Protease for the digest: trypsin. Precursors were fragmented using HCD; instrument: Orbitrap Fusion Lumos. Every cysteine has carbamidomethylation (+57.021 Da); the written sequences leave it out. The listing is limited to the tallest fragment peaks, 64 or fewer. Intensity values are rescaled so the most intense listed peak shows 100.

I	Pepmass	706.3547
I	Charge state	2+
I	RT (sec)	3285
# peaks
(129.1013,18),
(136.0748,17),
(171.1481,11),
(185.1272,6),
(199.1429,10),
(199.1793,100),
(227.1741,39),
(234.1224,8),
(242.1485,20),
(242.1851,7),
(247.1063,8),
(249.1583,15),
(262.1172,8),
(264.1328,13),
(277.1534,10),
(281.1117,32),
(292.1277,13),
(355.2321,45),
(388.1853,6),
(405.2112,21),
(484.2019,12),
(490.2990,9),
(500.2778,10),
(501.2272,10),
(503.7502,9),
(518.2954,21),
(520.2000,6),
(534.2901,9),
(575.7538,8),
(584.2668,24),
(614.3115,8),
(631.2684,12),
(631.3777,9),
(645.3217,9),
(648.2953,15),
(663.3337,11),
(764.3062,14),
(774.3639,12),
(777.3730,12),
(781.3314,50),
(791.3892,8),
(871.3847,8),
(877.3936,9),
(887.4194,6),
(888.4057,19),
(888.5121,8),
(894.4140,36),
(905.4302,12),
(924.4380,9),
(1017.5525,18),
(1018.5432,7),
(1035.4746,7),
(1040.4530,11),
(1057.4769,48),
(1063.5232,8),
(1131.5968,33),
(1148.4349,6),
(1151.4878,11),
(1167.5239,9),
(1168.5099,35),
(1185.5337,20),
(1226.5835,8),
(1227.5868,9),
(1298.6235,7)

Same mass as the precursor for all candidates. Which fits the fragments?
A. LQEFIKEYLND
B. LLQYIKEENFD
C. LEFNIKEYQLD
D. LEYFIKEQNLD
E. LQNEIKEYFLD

B: LLQYIKEENFD.

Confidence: almost certain, 99%
Ions assigned:
  199.1793 a2
  781.3314 y6
  1057.4769 y8
  355.2321 b3
  227.1741 b2
  894.4140 y7
  1168.5099 y9-NH3
  1131.5968 b9
  281.1117 y2
  584.2668 y9-H2O^2
  518.2954 b4
  405.2112 int LQY
  242.1485 int LQ
  1185.5337 y9
  1017.5525 b8
  136.0748 imm Y
  249.1583 int YI-CO
  764.3062 y6-NH3
  264.1328 int QY-CO
  292.1277 int QY
  1040.4530 y8-NH3
  501.2272 int KEEN
  277.1534 int YI
  1167.5239 y9-H2O
  490.2990 a4
  534.2901 int YIKE
  631.3777 b5
  877.3936 y7-NH3
  234.1224 int NF-CO
  262.1172 int NF
  888.5121 b7
  242.1851 int IK
  1298.6235 y10
  520.2000 int EENF